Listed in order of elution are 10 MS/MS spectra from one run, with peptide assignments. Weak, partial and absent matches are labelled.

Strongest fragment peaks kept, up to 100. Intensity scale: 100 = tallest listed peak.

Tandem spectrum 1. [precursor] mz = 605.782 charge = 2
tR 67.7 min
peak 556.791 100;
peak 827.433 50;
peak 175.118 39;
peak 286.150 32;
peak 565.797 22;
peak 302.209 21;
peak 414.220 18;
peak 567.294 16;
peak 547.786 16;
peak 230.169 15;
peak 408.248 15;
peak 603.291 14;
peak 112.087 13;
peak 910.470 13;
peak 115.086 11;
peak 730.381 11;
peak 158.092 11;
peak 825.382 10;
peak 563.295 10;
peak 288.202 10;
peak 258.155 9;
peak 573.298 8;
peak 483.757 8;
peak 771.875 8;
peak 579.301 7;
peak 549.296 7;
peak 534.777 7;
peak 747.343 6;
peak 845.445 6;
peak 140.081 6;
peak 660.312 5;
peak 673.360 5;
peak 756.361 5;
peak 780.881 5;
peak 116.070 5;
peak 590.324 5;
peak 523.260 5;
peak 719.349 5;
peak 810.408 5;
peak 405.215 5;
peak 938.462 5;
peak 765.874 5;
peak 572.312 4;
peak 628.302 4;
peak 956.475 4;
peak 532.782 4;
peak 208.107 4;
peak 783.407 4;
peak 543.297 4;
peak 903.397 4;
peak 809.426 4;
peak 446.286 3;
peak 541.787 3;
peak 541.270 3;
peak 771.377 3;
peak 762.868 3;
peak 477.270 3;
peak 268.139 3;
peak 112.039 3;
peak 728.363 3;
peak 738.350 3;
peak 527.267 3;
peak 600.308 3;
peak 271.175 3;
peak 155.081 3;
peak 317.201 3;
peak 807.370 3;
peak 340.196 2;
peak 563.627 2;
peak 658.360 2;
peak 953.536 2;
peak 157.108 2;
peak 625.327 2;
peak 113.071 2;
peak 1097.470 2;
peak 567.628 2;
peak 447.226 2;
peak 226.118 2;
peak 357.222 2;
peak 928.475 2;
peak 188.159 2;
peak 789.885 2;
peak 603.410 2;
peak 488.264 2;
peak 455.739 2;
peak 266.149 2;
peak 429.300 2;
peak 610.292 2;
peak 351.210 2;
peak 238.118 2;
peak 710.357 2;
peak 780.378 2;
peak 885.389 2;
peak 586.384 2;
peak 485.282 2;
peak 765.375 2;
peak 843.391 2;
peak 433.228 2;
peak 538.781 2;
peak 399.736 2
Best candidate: [+42.0106]-SRPGTSQS[+79.9663]LR (prob. 99%)
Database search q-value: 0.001
Source protein: Uncharacterized protein (CHLRE_17g732150v5, A8JFD9)
Protein's organism: Chlamydomonas reinhardtii
Peak annotations:
175.118: y1
288.202: y2
286.150: b2
541.270: b5
628.302: b6
756.361: b7
157.108: y1-18
158.092: y1-17
271.175: y2-17
357.222: y3-98
485.282: y4-98
572.312: y5-98
673.360: y6-98
730.381: y7-98
827.433: y8-98
414.220: y8-98^2
268.139: b2-18
523.260: b5-18
610.292: b6-18
738.350: b7-18
825.382: b8-98
938.462: b9-98
258.155: a2
600.308: a6
728.363: a7
556.791: precursor-98^2
155.081: internal PG
112.087: imm R-17

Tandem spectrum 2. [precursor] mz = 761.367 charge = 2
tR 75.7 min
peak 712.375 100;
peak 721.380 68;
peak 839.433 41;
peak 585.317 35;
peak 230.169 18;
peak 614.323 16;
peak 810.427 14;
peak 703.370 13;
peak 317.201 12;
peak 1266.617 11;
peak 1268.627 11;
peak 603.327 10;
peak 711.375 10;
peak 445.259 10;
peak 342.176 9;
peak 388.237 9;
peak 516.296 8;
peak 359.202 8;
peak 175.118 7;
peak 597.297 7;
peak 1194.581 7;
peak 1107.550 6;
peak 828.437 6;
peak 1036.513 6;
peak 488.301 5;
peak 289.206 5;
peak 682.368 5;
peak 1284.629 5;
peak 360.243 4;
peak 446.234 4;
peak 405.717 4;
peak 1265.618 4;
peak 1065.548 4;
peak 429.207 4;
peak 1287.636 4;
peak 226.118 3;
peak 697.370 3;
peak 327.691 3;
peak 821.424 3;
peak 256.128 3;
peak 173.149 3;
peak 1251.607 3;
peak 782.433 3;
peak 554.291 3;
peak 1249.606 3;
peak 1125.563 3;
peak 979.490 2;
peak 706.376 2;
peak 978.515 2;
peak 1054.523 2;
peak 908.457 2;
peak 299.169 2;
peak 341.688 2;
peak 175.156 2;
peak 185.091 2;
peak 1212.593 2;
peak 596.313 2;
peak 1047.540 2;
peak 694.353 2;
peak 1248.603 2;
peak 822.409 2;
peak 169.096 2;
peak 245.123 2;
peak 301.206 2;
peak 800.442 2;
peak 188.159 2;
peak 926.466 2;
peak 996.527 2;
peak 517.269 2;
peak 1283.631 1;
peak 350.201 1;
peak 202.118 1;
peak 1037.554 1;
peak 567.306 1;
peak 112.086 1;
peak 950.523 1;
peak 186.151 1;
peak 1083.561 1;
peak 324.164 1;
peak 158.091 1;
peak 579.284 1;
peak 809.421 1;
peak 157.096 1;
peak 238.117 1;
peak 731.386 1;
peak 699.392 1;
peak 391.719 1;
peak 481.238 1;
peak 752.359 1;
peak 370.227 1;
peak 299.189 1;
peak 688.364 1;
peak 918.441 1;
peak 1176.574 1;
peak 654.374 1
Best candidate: [+229.1629]-SAGAS[+79.9663]PQPASPSR (prob. 99%)
Source protein: Uncharacterized protein (CHLRE_03g185150v5, A8IRJ4)
Protein's organism: Chlamydomonas reinhardtii
Peak annotations:
175.118: y1
359.202: y3
446.234: y4
517.269: y5
614.323: y6
839.433: y8
317.201: b1
388.237: b2
445.259: b3
516.296: b4
158.091: y1-17
245.123: y2-17
342.176: y3-17
429.207: y4-17
596.313: y6-18
597.297: y6-17
821.424: y8-18
822.409: y8-17
908.457: y9-98
979.490: y10-98
1036.513: y11-98
1107.550: y12-98
370.227: b2-18
585.317: b5-98
682.368: b6-98
810.427: b7-98
978.515: b9-98
1065.548: b10-98
289.206: a1
360.243: a2
488.301: a4
712.375: precursor-98^2
752.359: precursor-18^2
157.096: internal SP-28
169.096: internal PA
185.091: internal SP
226.118: internal PQ
238.117: internal PAS-18
256.128: internal PAS
481.238: internal PQPAS
112.086: imm R-17
230.169: tag ion

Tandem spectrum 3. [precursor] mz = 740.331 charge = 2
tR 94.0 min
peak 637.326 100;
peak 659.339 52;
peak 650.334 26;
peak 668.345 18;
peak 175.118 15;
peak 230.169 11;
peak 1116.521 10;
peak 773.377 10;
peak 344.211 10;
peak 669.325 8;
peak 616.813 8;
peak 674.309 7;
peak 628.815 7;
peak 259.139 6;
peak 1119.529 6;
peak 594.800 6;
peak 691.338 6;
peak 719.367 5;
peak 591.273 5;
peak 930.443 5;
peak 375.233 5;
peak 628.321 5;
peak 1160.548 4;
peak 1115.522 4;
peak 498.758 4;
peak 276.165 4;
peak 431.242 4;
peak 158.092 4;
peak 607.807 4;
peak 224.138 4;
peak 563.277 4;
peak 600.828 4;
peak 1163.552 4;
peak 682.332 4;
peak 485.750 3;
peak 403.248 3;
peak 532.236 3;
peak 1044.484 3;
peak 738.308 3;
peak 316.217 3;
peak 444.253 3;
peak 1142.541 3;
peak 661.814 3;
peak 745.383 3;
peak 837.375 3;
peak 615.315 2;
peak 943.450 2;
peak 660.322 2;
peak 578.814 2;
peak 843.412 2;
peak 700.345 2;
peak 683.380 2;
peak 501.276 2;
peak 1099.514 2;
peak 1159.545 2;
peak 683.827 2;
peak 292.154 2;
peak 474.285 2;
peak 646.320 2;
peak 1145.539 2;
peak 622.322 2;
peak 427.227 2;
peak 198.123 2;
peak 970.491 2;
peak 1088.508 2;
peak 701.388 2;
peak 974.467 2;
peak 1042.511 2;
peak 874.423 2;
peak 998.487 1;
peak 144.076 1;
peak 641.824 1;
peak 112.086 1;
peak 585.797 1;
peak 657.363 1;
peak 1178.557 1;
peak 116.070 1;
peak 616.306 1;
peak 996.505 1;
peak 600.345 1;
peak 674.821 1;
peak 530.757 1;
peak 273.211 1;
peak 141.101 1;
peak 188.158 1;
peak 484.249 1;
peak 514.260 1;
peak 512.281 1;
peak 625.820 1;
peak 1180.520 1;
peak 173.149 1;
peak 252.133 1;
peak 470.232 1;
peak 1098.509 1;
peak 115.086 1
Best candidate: [+229.1629]-NSC[+57.0215]M[+15.9949]VTS[+79.9663]VTR (prob. 85%) / [+229.1629]-NSC[+57.0215]M[+15.9949]VT[+79.9663]SVTR (prob. 15%)
Same sequence; the site is what is uncertain.
Source protein: Uncharacterized protein (CHLRE_12g485000v5, A8JHR6)
Protein's organism: Chlamydomonas reinhardtii
Peak annotations (first sequence):
175.118: y1
276.165: y2
375.233: y3
344.211: b1
431.242: b2
591.273: b3
738.308: b4
837.375: b5
158.092: y1-17
259.139: y2-17
444.253: y4-98
674.309: b4-64
773.377: b5-64
874.423: b6-64
316.217: a1
403.248: a2
563.277: a3
691.338: precursor-98^2
112.086: imm R-17
230.169: tag ion

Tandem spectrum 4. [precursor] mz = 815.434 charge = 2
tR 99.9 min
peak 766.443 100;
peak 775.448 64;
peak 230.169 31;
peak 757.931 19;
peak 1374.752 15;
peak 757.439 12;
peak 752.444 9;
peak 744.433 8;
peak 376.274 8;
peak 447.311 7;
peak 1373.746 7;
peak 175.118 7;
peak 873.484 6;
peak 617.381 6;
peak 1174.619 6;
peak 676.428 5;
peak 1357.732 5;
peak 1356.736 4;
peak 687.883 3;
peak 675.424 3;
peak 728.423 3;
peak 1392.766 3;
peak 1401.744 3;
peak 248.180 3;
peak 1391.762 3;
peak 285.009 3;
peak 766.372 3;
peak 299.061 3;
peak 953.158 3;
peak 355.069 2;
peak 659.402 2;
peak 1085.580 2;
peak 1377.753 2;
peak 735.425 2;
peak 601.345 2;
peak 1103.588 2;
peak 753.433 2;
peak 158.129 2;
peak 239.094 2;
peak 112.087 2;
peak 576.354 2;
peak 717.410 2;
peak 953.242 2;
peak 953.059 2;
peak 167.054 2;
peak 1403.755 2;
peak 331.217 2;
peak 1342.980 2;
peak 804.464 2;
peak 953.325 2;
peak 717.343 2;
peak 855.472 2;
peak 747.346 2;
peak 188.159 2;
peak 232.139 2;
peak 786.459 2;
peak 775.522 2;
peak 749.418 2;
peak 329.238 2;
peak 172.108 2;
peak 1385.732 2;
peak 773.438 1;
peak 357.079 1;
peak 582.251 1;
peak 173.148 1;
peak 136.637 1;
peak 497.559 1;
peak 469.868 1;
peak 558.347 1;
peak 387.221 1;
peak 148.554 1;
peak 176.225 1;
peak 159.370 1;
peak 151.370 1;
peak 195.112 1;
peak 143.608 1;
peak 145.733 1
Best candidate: [+229.1629]-TTARS[+79.9663]EVEAK[+229.1629] (prob. 99%)
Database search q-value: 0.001
Source protein: EF-hand domain-containing protein (CHLRE_01g051050v5, A8HNF2)
Protein's organism: Chlamydomonas reinhardtii
Peak annotations:
376.274: y1
447.311: y2
576.354: y3
675.424: y4
804.464: y5
331.217: b1
659.402: b4
558.347: y3-18
786.459: y5-18
873.484: y6-98
601.345: y9-98^2
728.423: b5-98
1085.580: b8-98
766.443: precursor-98^2
112.087: imm R-17
230.169: tag ion

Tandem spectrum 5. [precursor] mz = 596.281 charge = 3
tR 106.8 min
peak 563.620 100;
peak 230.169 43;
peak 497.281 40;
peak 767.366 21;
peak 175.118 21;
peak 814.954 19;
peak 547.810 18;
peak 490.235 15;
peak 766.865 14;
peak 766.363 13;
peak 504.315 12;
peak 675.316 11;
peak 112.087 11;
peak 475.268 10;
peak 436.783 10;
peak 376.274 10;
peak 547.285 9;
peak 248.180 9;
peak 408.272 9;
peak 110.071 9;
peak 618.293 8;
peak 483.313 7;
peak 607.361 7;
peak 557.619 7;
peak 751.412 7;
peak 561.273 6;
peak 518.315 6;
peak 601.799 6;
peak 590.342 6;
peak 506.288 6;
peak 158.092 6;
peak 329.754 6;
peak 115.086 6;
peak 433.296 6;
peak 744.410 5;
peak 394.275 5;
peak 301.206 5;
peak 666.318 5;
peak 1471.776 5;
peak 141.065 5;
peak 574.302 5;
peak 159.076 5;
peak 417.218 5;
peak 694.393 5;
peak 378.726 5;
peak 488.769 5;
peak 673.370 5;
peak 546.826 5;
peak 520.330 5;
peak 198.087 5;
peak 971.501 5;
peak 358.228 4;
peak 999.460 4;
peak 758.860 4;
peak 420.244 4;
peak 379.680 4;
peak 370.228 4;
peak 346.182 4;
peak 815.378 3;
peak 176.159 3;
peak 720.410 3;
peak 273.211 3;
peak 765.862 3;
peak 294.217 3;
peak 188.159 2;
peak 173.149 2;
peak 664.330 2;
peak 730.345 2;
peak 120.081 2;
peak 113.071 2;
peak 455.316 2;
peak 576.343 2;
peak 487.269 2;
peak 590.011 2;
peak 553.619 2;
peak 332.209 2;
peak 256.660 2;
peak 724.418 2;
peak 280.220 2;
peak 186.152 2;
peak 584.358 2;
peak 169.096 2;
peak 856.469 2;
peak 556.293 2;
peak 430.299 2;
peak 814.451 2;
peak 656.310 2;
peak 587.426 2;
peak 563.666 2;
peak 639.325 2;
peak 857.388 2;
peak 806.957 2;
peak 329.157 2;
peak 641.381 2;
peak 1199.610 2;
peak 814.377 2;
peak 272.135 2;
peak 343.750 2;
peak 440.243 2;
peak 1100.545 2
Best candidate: [+229.1629]-AS[+79.9663]LTGTGGGTGGAGSGGGR (prob. 80%) / [+229.1629]-ASLT[+79.9663]GTGGGTGGAGSGGGR (prob. 10%) / [+229.1629]-ASLTGTGGGT[+79.9663]GGAGSGGGR (prob. 5%)
Same sequence; the site is what is uncertain.
Source protein: Tubulin--tyrosine ligase-like protein 9 (CHLRE_09g403108v5, A0A2K3DF51)
Protein's organism: Chlamydomonas reinhardtii
Peak annotations (first sequence):
175.118: y1
346.182: y4
490.235: y6
561.273: y7
618.293: y8
675.316: y9
301.206: b1
158.092: y1-17
272.135: y3-17
329.157: y4-17
379.680: y10-18^2
815.378: y11-18
370.228: b2-98
483.313: b3-98
584.358: b4-98
664.330: b4-18
641.381: b5-98
856.469: b8-98
1199.610: b13-98
273.211: a1
563.620: precursor-98^3
112.087: imm R-17
230.169: tag ion

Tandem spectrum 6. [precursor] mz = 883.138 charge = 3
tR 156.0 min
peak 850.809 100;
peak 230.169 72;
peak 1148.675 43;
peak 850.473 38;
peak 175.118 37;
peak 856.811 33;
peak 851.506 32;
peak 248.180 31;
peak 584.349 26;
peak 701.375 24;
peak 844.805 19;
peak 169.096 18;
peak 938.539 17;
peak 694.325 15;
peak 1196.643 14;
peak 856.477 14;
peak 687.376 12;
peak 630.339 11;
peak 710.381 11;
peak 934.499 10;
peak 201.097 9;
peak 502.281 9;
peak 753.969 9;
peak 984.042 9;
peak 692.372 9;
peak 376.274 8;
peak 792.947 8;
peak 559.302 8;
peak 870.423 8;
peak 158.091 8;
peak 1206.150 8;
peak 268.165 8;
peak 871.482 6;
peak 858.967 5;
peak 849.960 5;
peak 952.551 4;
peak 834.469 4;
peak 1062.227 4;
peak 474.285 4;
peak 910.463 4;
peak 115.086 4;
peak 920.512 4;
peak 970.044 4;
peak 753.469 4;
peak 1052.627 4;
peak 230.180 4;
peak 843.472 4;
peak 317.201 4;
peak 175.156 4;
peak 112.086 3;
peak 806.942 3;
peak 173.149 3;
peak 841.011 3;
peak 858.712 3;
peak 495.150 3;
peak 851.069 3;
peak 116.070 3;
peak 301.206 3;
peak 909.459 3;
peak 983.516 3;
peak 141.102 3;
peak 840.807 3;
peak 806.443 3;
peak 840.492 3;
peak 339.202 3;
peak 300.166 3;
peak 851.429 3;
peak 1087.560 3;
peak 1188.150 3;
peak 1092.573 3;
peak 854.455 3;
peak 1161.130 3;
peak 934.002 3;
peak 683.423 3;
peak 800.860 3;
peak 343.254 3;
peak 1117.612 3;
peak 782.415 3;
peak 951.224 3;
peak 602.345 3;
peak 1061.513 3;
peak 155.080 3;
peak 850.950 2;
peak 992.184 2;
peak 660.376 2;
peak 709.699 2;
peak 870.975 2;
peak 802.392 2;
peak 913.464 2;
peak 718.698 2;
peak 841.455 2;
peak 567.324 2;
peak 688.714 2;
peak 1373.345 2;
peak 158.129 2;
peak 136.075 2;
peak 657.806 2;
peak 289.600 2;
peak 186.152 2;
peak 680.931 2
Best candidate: [+229.1629]-SGGAGAGGGS[+79.9663]SSK[+229.1629]PLSPAVPAVAAR (prob. 75%) / [+229.1629]-SGGAGAGGGSSS[+79.9663]K[+229.1629]PLSPAVPAVAAR (prob. 15%) / [+229.1629]-SGGAGAGGGSS[+79.9663]SK[+229.1629]PLSPAVPAVAAR (prob. 10%)
Same sequence; the site is what is uncertain.
Source protein: Uncharacterized protein (CHLRE_14g618776v5, A0A2K3CXV9)
Protein's organism: Chlamydomonas reinhardtii
Peak annotations (first sequence):
175.118: y1
584.349: y6
683.423: y7
851.506: y9
938.539: y10
1148.675: y12
753.469: y13^2
317.201: b1
502.281: b4
559.302: b5
630.339: b6
158.091: y1-17
300.166: y3-17
567.324: y6-17
870.423: b10-98
701.375: b13-98^2
806.443: b15-98^2
849.960: b16-98^2
934.002: b18-98^2
1188.150: b24-98^2
474.285: a4
602.345: a6
850.473: precursor-98^3
268.165: internal PAV
339.202: internal AVPA
112.086: imm R-17
230.169: tag ion
806.942: b15-98^2 13C
850.809: precursor-98^3 13C

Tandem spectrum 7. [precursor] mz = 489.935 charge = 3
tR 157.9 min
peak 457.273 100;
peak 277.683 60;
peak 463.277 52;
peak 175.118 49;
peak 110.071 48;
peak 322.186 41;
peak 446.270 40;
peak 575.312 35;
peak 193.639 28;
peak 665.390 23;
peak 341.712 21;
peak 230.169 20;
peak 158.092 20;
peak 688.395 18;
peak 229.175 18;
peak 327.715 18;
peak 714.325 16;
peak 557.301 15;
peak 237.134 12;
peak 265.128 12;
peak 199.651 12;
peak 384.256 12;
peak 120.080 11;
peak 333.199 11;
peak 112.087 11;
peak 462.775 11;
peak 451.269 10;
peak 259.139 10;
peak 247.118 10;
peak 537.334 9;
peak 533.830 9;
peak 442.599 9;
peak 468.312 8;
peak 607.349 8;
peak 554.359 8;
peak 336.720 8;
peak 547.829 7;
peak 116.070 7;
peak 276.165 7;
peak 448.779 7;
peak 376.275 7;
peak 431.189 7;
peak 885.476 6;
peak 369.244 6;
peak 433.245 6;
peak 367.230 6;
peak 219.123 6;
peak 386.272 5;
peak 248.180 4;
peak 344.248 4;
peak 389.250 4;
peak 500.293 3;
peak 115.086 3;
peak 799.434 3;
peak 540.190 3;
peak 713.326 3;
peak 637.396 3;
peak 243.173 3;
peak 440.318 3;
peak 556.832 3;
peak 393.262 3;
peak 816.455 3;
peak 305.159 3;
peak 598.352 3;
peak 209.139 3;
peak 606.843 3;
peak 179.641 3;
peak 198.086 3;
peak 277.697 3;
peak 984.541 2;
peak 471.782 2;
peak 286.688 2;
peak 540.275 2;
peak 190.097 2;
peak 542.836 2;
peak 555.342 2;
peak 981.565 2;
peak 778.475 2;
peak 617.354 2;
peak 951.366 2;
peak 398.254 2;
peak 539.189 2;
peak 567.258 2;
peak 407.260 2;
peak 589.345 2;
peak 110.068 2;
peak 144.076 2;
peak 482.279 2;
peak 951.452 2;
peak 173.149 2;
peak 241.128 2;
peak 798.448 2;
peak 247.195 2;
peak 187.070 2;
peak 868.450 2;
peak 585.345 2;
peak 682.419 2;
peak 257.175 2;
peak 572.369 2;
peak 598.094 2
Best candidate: [+229.1629]-RVS[+79.9663]QLEGLTR (prob. 99%)
Source protein: Fibrocystin-L (CHLRE_07g340450v5, A0A2K3DKH4)
Protein's organism: Chlamydomonas reinhardtii
Peak annotations:
175.118: y1
276.165: y2
389.250: y3
446.270: y4
575.312: y5
688.395: y6
816.455: y7
386.272: b1
193.639: b1^2
243.173: b2^2
540.275: b7^2
158.092: y1-17
259.139: y2-17
557.301: y5-18
798.448: y7-18
799.434: y7-17
885.476: y8-98
984.541: y9-98
468.312: b2-17
554.359: b3-98
277.683: b3-98^2
682.419: b4-98
341.712: b4-98^2
398.254: b5-98^2
462.775: b6-98^2
981.565: b7-98
547.829: b8-98^2
598.352: b9-98^2
457.273: precursor-98^3
187.070: internal EG
112.087: imm R-17
230.169: tag ion

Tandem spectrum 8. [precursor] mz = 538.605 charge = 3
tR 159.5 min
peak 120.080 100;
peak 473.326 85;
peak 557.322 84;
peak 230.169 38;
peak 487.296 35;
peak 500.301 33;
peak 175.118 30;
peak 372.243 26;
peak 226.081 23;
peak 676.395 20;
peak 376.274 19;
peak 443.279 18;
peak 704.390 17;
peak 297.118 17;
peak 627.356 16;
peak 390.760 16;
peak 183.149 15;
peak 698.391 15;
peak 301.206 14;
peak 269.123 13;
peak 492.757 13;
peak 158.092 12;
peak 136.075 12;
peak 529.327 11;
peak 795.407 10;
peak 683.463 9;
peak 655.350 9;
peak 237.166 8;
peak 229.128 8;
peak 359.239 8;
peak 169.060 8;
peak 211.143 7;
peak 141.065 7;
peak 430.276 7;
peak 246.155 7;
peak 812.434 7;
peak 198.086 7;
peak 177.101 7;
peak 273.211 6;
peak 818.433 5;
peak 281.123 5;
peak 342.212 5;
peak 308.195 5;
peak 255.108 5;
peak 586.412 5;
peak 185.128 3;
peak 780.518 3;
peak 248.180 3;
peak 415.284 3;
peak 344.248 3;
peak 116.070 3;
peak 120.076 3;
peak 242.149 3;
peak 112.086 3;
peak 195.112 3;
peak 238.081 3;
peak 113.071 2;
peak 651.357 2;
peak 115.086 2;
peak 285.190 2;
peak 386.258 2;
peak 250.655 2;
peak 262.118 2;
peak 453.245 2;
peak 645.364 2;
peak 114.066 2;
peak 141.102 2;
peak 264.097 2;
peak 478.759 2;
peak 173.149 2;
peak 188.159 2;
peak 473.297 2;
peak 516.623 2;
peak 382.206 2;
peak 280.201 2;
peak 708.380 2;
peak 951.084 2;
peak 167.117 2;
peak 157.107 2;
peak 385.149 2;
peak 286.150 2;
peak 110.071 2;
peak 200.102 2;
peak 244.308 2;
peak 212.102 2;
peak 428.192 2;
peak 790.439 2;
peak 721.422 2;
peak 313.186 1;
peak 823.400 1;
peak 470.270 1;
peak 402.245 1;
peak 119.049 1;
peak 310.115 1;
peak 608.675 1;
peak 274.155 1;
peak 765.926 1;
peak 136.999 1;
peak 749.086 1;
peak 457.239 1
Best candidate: [+229.1629]-AAAGGFNAS[+79.9663]AGALAR (prob. 99%)
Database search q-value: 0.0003
Peak annotations:
175.118: y1
246.155: y2
359.239: y3
430.276: y4
487.296: y5
301.206: b1
372.243: b2
443.279: b3
500.301: b4
557.322: b5
704.390: b6
818.433: b7
157.107: y1-18
158.092: y1-17
229.128: y2-17
342.212: y3-17
470.270: y5-17
627.356: y7-98
698.391: y8-98
812.434: y9-98
273.211: a1
344.248: a2
415.284: a3
529.327: a5
676.395: a6
790.439: a7
185.128: internal AL
200.102: internal AAG
242.149: internal GAL
262.118: internal FN
313.186: internal AGAL
112.086: imm R-17
120.080: imm F
230.169: tag ion

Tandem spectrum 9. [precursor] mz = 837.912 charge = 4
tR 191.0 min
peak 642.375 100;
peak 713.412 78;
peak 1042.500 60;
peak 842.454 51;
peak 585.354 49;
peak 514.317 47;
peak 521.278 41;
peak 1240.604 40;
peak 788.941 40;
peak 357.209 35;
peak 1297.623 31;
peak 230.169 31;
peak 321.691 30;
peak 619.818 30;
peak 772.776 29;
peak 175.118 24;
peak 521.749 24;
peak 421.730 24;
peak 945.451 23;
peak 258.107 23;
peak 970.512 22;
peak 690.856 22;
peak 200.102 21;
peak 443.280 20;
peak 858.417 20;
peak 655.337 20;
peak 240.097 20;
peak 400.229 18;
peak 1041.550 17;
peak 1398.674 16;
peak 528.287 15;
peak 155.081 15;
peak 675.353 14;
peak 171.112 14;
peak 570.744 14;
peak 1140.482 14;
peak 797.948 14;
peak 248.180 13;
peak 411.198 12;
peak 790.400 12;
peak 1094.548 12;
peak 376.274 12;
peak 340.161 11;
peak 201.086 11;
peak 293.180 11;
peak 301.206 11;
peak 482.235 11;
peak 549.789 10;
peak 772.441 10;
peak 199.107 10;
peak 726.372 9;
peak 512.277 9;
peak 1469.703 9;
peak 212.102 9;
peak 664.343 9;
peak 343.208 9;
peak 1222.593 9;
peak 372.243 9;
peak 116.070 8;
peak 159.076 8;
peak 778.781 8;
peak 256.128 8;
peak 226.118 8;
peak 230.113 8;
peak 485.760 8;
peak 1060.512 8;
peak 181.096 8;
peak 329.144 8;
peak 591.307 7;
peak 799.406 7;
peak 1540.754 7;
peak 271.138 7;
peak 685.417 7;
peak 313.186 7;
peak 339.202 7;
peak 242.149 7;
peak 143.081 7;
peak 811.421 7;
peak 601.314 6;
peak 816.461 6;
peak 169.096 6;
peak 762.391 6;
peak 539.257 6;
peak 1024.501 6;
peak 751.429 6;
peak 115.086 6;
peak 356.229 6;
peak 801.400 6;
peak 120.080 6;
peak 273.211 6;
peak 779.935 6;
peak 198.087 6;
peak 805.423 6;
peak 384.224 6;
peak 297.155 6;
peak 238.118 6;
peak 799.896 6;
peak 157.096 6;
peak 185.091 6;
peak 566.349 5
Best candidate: [+229.1629]-AAAAAGAEQAGTGAAAAGLAATGPTPSGGS[+79.9663]FGAGPAR (prob. 95%) / [+229.1629]-AAAAAGAEQAGTGAAAAGLAATGPTPS[+79.9663]GGSFGAGPAR (prob. 5%)
Same sequence; the site is what is uncertain.
Source protein: Uncharacterized protein (CHLRE_07g338200v5, A0A2K3DKC5)
Protein's organism: Chlamydomonas reinhardtii
Peak annotations (first sequence):
175.118: y1
343.208: y3
400.229: y4
528.287: y6
675.353: y7
1140.482: y12
570.744: y12^2
301.206: b1
372.243: b2
443.280: b3
514.317: b4
585.354: b5
642.375: b6
713.412: b7
842.454: b8
970.512: b9
1041.550: b10
801.400: y9-98
858.417: y10-98
945.451: y11-98
1042.500: y12-98
1240.604: y14-98
1297.623: y15-98
1398.674: y16-98
1469.703: y17-98
1540.754: y18-98
273.211: a1
685.417: a7
115.086: internal AA-28
143.081: internal AA
155.081: internal GP
157.096: internal PS-28
159.076: internal GT
169.096: internal PA
171.112: internal GL
181.096: internal PT-18
185.091: internal PS
199.107: internal PT
200.102: internal QA
201.086: internal AE
212.102: internal AGT-18
226.118: internal AGP
230.113: internal AGT
238.118: internal TGP-18
240.097: internal EQ-18
242.149: internal AGL
256.128: internal TGP
258.107: internal EQ
271.138: internal AAAG
297.155: internal AGPA
313.186: internal AAGL
329.144: internal AEQ
357.209: internal LAAT
120.080: imm F
230.169: tag ion

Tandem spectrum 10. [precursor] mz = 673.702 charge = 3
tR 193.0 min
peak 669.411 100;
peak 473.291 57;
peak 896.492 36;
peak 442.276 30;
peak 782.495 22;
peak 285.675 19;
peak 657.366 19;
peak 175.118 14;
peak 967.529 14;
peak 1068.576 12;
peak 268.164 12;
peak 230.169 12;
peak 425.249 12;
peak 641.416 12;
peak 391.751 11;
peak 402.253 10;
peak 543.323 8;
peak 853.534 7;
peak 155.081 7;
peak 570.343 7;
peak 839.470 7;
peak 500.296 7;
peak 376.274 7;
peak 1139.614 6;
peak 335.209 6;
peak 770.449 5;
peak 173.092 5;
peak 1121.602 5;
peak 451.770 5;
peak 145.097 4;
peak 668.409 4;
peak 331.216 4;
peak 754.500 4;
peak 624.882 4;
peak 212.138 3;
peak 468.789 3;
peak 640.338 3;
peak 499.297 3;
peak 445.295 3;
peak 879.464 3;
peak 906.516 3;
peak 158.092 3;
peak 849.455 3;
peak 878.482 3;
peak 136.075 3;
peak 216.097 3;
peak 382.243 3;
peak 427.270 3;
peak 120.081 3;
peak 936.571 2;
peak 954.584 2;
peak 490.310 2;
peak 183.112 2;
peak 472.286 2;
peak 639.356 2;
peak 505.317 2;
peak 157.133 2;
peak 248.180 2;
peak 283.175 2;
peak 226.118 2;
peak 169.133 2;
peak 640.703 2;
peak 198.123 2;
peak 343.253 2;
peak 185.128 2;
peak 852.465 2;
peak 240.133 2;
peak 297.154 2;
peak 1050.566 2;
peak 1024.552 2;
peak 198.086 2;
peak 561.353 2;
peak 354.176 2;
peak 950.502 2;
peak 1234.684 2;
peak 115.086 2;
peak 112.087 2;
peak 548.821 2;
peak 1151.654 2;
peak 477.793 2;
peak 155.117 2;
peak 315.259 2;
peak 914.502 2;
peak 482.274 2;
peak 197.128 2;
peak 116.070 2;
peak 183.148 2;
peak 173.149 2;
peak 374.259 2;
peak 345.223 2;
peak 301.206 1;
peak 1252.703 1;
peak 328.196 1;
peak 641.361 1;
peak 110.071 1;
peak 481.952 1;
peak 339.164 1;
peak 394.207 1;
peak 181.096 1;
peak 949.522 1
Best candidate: [+229.1629]-TAAPVLATAGS[+79.9663]LNTPGLR (prob. 99%)
Source protein: Ion transport domain-containing protein (CHLRE_10g444850v5, A0A2K3DAR0)
Protein's organism: Chlamydomonas reinhardtii
Peak annotations:
175.118: y1
345.223: y3
442.276: y4
543.323: y5
657.366: y6
770.449: y7
331.216: b1
402.253: b2
473.291: b3
570.343: b4
669.411: b5
782.495: b6
853.534: b7
954.584: b8
158.092: y1-17
328.196: y3-17
425.249: y4-17
639.356: y6-18
640.338: y6-17
839.470: y8-98
896.492: y9-98
967.529: y10-98
1068.576: y11-98
1139.614: y12-98
1252.703: y13-98
936.571: b8-18
1151.654: b11-98
374.259: a2
445.295: a3
641.416: a5
754.500: a6
145.097: internal AT-28
155.081: internal PG
157.133: internal LA-28
169.133: internal PV-28
173.092: internal AT
185.128: internal LA
197.128: internal PV
198.086: internal NT-18
216.097: internal NT
240.133: internal AAP
268.164: internal APV
112.087: imm R-17
230.169: tag ion

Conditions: The biological material was derived from Chlamydomonas reinhardtii. Peptides were produced with trypsin as the protease. Dissociation method: HCD.